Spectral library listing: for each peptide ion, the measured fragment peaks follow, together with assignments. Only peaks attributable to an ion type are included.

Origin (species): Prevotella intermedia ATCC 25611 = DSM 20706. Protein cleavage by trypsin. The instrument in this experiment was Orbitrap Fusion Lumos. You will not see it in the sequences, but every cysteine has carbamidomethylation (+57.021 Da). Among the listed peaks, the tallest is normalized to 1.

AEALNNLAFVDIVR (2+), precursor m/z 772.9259
102.05|0.029 "E immonium"
120.08|0.033 "F immonium"
157.13|0.052 "AL-28 internal"
173.09|0.156 "a2"
175.12|0.176 "y1"
185.13|0.064 "AL internal"
200.14|0.027 "LN-28 internal"
201.09|0.532 "b2"
228.13|0.069 "LN internal"
229.09|0.085 "NN internal"
229.12|0.025 "DI internal"
254.11|0.029 "b3-18"
257.16|0.036 "y2-17"
272.12|0.645 "b3"
274.19|0.100 "y2"
299.17|0.062 "ALN internal"
342.18|0.076 "LNN internal"
357.21|0.062 "a4"
385.21|0.040 "b4"
387.27|0.286 "y3"
413.21|0.082 "ALNN internal"
482.22|0.040 "b5-17"
502.30|0.174 "y4"
596.27|0.141 "b6-17"
601.37|0.172 "y5"
709.35|0.045 "b7-17"
726.38|0.053 "b7"
748.43|0.453 "y6"
819.47|1.000 "y7"
932.56|0.310 "y8"
933.56|0.325 "y8+i"
1046.60|0.324 "y9"
1143.62|0.115 "y10-17"
1160.64|0.493 "y10"
1161.64|0.563 "y10+i"
1273.73|0.086 "y11"
1274.73|0.104 "y11+i"
1344.76|0.065 "y12"
1345.77|0.077 "y12+i"
Estimated probability: 99%

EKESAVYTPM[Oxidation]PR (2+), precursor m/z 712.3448
112.09|0.108 "R-17 immonium"
136.08|0.157 "Y immonium"
175.12|0.155 "y1"
240.13|0.816 "b2-18"
258.15|0.220 "b2"
369.18|0.470 "b3-18"
387.19|0.354 "b3"
516.26|0.298 "y4"
617.31|0.324 "y5"
680.34|0.153 "parent-64^2"
680.85|0.213 "parent-64^2+i"
703.34|0.265 "parent-18^2"
716.37|0.537 "y6-64"
780.37|1.000 "y6"
815.44|0.428 "y7-64"
879.44|0.475 "y7"
886.48|0.447 "y8-64"
950.48|0.335 "y8"
973.51|0.502 "y9-64"
1037.51|0.642 "y9"
1102.55|0.524 "y10-64"
1166.55|0.480 "y10"
Estimated probability: 99%

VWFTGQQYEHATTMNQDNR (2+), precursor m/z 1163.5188
120.08|0.070 "F immonium"
159.09|0.074 "W immonium"
175.12|0.129 "y1"
221.13|0.038 "FT-28 internal"
249.12|0.108 "FT internal"
258.16|0.262 "a2"
272.14|0.098 "y2-17"
286.16|0.658 "b2"
287.14|0.072 "TGQ internal"
289.16|0.872 "y2"
306.16|0.054 "WF-28 internal"
314.15|0.070 "GQQ internal"
334.15|0.040 "WF internal"
404.19|0.106 "y3"
415.19|0.065 "TGQQ internal"
433.22|0.169 "b3"
434.20|0.075 "FTGQ internal"
477.21|0.035 "GQQY internal"
516.26|0.041 "b4-18"
532.25|0.118 "y4"
534.27|0.070 "b4"
573.28|0.043 "b5-18"
591.29|0.040 "b5"
594.27|0.044 "y10^2"
629.26|0.056 "y5-17"
646.29|0.261 "y5"
719.35|0.106 "b6"
777.33|0.257 "y6"
795.34|0.058 "y13-18^2"
795.84|0.082 "y13-17^2"
804.35|0.049 "y13^2"
847.41|0.083 "b7"
859.37|0.033 "y14-18^2"
859.86|0.090 "y14-17^2"
878.38|0.345 "y7"
888.38|0.037 "y15-17^2"
896.89|0.131 "y15^2"
897.39|0.165 "y15^2+i"
938.90|0.096 "y16-17^2"
947.41|0.194 "y16^2"
961.42|0.045 "y8-18"
962.40|0.053 "y8-17"
979.43|0.687 "y8"
1010.47|0.044 "b8"
1011.94|0.053 "y17-18^2"
1012.44|0.116 "y17-17^2"
1020.95|0.307 "y17^2"
1032.45|0.048 "y9-18"
1033.44|0.048 "y9-17"
1050.46|0.819 "y9"
1105.48|0.063 "y18-17^2"
1105.97|0.099 "y18-17^2+i"
1113.99|0.104 "y18^2"
1139.52|0.053 "b9"
1154.51|0.075 "parent-18^2"
1155.01|0.218 "parent-17^2"
1170.50|0.096 "y10-17"
1187.52|1.000 "y10"
1276.58|0.151 "b10"
1298.56|0.067 "y11-18"
1299.55|0.070 "y11-17"
1316.57|0.517 "y11"
1319.61|0.045 "a11"
1347.61|0.118 "b11"
1448.66|0.048 "b12"
1462.61|0.076 "y12-17"
1479.63|0.514 "y12"
1589.67|0.072 "y13-18"
1590.66|0.126 "y13-17"
1607.68|0.228 "y13"
1718.72|0.058 "y14-17"
1735.74|0.079 "y14"
1775.74|0.042 "y15-17"
1792.77|0.229 "y15"
1876.78|0.045 "y16-17"
1893.81|0.123 "y16"
Estimated probability: 99%

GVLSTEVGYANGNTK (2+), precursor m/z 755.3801
129.10|0.246 "a2"
147.11|0.139 "y1"
419.23|0.180 "y4"
604.31|0.203 "y6"
767.37|0.214 "y7"
824.39|1.000 "y8"
923.46|0.457 "y9"
1052.50|0.377 "y10"
1153.54|0.217 "y11"
1240.58|0.455 "y12"
Estimated probability: 99%

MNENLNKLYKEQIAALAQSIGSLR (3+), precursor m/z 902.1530
136.08|0.237 "Y immonium"
175.12|0.169 "y1"
200.14|0.063 "NL-28 internal"
228.13|0.061 "NL internal"
242.15|0.056 "QI internal"
244.09|0.083 "NE internal"
246.09|0.223 "b2"
258.11|0.081 "EQ internal"
277.16|0.041 "LY internal"
292.17|0.041 "YK internal"
353.18|0.053 "EQI-18 internal"
356.23|0.043 "LNK internal"
358.11|0.042 "b3-17"
371.19|0.049 "EQI internal"
375.13|0.108 "b3"
432.26|0.127 "y4"
471.22|0.040 "NENL internal"
472.15|0.057 "b4-17"
489.18|0.092 "b4"
545.34|0.098 "y5"
574.27|0.050 "a5"
602.26|0.096 "b5"
632.37|0.249 "y6"
680.33|0.052 "b11-18^2"
689.35|0.063 "b11^2"
716.30|0.069 "b6"
743.40|0.057 "y7-17"
753.38|0.089 "b12^2"
760.43|0.390 "y7"
814.44|0.044 "y8-17"
827.37|0.051 "b7-17"
831.47|0.853 "y8"
844.40|0.062 "b7"
874.49|0.044 "y16^2"
939.48|0.042 "b8-18"
940.46|0.090 "b8-17"
944.55|0.557 "y9"
957.48|0.132 "b8"
986.57|0.060 "y18-17^2"
1015.59|0.638 "y10"
1052.10|0.060 "y19^2"
1086.63|1.000 "y11"
1103.52|0.041 "b9-17"
1120.54|0.219 "b9"
1199.71|0.290 "y12"
1310.74|0.045 "y13-17"
1327.77|0.092 "y13"
1359.67|0.047 "b11-18"
1456.81|0.122 "y14"
1584.91|0.065 "y15"
Estimated probability: 99%